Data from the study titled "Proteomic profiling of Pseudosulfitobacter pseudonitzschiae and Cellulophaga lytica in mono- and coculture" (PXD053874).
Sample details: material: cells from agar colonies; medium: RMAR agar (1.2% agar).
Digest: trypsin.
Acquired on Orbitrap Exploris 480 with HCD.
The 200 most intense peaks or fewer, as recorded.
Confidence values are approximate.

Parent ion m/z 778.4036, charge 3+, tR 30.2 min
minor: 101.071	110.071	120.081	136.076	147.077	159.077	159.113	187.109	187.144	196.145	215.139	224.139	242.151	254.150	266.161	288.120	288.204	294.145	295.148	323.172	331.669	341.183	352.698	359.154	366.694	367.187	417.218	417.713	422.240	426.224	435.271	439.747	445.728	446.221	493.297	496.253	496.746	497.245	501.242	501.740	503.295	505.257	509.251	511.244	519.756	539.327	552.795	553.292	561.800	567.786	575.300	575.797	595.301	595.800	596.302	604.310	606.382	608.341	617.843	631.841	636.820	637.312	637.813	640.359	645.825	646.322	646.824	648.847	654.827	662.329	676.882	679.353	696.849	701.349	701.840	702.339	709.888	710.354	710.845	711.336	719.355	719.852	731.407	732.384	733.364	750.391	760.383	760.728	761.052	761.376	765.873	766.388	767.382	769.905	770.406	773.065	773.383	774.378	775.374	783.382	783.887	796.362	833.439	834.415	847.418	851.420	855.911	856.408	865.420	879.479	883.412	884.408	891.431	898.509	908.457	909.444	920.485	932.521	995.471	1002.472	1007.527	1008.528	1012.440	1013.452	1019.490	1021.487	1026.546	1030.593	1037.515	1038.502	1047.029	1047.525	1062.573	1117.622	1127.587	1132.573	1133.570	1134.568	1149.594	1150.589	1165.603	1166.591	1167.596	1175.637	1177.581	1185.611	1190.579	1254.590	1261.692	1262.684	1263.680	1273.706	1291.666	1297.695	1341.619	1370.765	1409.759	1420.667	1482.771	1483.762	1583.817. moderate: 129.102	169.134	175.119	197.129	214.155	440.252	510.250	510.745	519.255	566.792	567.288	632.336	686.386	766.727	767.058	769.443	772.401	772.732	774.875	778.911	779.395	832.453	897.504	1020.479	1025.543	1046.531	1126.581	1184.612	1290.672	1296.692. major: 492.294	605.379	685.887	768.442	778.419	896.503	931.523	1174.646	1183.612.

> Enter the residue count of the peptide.
21 residues.

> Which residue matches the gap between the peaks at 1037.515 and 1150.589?
The spacing of 113.074 matches leucine or isoleucine (L/I), whose residue mass is 113.084.

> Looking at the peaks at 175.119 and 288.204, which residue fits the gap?
Delta = 113.085; match: leucine or isoleucine (L/I) (residue mass 113.084).

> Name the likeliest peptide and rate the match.
QLKDGHATGEIGTEQYIGFLR, 99%

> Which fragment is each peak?
175.119 y1, 288.204 y2, 435.271 y3, 492.294 y4, 605.379 y5, 768.442 y6, 896.503 y7, 1025.543 y8, 1126.581 y9, 1183.612 y10, 1296.692 y11, 648.847 y11^2, 1482.771 y13, 1583.817 y14, 1046.531 y19^2, 242.151 b2, 679.353 b6, 750.391 b7, 426.224 b8^2, 908.457 b9, 1037.515 b10, 519.255 b10^2, 1150.589 b11, 575.797 b11^2, 604.310 b12^2, 654.827 b13^2, 719.355 b14^2, 783.382 b15^2, 879.479 y7-NH3, 1007.527 y8-H2O, 1165.603 y10-H2O, 1166.591 y10-NH3, 224.139 b2-H2O, 662.329 b6-NH3, 331.669 b6-NH3^2, 732.384 b7-H2O, 733.364 b7-NH3, 366.694 b7-H2O^2, 367.187 b7-NH3^2, 834.415 b8-NH3, 417.218 b8-H2O^2, 417.713 b8-NH3^2, 891.431 b9-NH3, 445.728 b9-H2O^2, 446.221 b9-NH3^2, 1019.490 b10-H2O, 1020.479 b10-NH3, 510.250 b10-H2O^2, 510.745 b10-NH3^2, 1132.573 b11-H2O, 1133.570 b11-NH3, 566.792 b11-H2O^2, 1190.579 b12-NH3, 595.301 b12-H2O^2, 645.825 b13-H2O^2, 1420.667 b14-NH3, 710.354 b14-H2O^2, 710.845 b14-NH3^2, 774.378 b15-H2O^2, 774.875 b15-NH3^2, 855.911 b16-H2O^2, 101.071 a1, 214.155 a2, 772.401 precursor-H2O^3, 159.077 int. TG, 288.120 int. TGE, 359.154 int. TEQ, 110.071 imm. H, 120.081 imm. F, 136.076 imm. Y, 493.297 y4 M+1, 511.244 b10-NH3^2 M+1, 519.756 b10^2 M+1, 567.288 b11-H2O^2 M+1, 567.786 b11-H2O^2 M+2, 595.800 b12-H2O^2 M+1, 596.302 b12-H2O^2 M+2, 606.382 y5 M+1, 646.322 b13-H2O^2 M+1, 646.824 b13-H2O^2 M+2, 719.852 b14^2 M+1, 769.443 y6 M+1, 772.732 precursor-H2O^3 M+1, 773.065 precursor-H2O^3 M+2, 775.374 b15-NH3^2 M+1, 783.887 b15^2 M+1, 856.408 b16-H2O^2 M+1, 897.504 y7 M+1, 898.509 y7 M+2, 1008.528 y8-H2O M+1, 1021.487 b10-NH3 M+1, 1026.546 y8 M+1, 1047.029 y19^2 M+1, 1047.525 y19^2 M+2, 1127.587 y9 M+1, 1134.568 b11-NH3 M+1, 1167.596 y10-NH3 M+1, 1184.612 y10 M+1, 1185.611 y10 M+2, 1297.695 y11 M+1, 1483.762 y13 M+1
Likely also present: SVPVGSVVTVEAAVSR/2 at m/z 778.94, with 187.109 b2, 440.252 b5, 503.295 y5, 632.336 y6, 731.407 y7, 832.453 y8, 931.523 y9, 1030.593 y10, 1117.622 y11, 1174.646 y12, 1273.706 y13, 1370.765 y14